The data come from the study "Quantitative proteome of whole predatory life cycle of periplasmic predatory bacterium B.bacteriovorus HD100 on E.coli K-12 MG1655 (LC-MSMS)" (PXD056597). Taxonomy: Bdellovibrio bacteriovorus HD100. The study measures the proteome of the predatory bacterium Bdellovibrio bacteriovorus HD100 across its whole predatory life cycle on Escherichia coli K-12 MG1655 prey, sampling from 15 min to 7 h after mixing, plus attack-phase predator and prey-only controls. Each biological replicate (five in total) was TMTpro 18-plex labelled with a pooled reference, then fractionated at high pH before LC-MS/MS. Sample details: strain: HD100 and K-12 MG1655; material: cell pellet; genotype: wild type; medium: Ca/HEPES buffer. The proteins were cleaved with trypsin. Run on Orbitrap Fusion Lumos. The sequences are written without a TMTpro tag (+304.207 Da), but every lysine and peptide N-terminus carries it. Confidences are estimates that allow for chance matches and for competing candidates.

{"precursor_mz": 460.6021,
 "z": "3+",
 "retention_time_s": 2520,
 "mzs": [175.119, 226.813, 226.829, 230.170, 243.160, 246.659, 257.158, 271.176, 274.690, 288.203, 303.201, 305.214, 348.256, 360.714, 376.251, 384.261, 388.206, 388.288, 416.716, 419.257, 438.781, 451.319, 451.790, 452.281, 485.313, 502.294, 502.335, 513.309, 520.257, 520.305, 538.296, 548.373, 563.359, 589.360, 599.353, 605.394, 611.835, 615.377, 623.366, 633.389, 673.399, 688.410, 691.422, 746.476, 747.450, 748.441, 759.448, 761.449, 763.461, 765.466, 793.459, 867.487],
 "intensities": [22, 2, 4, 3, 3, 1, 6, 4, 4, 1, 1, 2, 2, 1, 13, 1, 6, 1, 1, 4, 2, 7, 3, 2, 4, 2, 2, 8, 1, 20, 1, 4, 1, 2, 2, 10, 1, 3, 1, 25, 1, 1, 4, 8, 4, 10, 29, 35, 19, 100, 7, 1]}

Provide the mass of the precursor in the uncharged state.
Subtract 1.00728 from the m/z and multiply the result by 3: 1378.784 Da.

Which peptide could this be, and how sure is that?
AHFDGPK
Certainty: secure
Lower-ranked matches: n/a

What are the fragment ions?
257.16: b2^2, 274.69: y2^2, 303.20: y3^2, 305.21: whole tag, 348.26: a1, 360.71: y4^2, 376.25: b1, 388.21: b4^2, 416.72: b5^2, 451.32: y1, 485.31: a2, 513.31: b2, 548.37: y2, 605.39: y3, 867.49: y5

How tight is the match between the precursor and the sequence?
The deviation from the calculated m/z of 460.6024 is -0.7 ppm.